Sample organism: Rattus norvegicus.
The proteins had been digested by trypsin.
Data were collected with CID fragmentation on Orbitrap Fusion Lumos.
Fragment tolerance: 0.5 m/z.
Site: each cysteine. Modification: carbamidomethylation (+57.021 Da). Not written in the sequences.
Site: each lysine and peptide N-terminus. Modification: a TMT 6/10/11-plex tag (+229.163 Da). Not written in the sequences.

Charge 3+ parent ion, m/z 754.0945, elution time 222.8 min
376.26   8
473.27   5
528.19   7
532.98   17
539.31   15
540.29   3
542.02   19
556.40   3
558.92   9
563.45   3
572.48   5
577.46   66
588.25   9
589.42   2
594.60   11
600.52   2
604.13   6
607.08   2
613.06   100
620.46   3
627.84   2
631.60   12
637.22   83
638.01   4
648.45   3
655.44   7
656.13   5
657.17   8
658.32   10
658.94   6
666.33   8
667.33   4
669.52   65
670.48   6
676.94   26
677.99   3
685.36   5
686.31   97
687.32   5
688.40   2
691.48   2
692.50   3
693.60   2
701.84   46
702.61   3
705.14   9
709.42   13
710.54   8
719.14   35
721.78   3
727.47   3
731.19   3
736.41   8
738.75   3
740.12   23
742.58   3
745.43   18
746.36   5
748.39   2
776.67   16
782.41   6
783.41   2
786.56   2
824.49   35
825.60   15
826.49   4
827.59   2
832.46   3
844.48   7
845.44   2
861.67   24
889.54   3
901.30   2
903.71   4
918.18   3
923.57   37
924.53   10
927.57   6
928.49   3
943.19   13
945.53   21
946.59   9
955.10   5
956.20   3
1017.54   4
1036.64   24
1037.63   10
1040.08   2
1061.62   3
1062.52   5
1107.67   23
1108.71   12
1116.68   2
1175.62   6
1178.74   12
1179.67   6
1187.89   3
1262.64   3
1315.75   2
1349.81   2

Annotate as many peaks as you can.
709.42 -> y(3), 824.49 -> y(4), 923.57 -> y(5), 1036.64 -> y(6), 1107.67 -> y(7), 1178.74 -> y(8), 1315.75 -> y(9), 658.32 -> y(9)++, 745.43 -> b(5), 844.48 -> b(6), 945.53 -> b(7), 542.02 -> b(8)++, 577.46 -> b(9)++, 613.06 -> b(10)++, 669.52 -> b(11)++, 719.14 -> b(12)++, 776.67 -> b(13)++, 955.10 -> b(14)++, 637.22 -> b(14)+++, 686.31 -> b(15)+++, 691.48 -> y(3)-H2O, 727.47 -> b(5)-H2O, 927.57 -> b(7)-H2O, 532.98 -> b(8)-H2O++, 746.36 -> b(5) 13C, 825.60 -> y(4) 13C, 845.44 -> b(6) 13C, 924.53 -> y(5) 13C, 928.49 -> b(7)-H2O 13C, 946.59 -> b(7) 13C, 1037.63 -> y(6) 13C, 1108.71 -> y(7) 13C, 1179.67 -> y(8) 13C

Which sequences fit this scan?
LSSLDVTHAALVDKFW (near certain)

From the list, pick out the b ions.
b5, b6, b7, b8, b9, b10, b11, b12, b13, b14 and b15.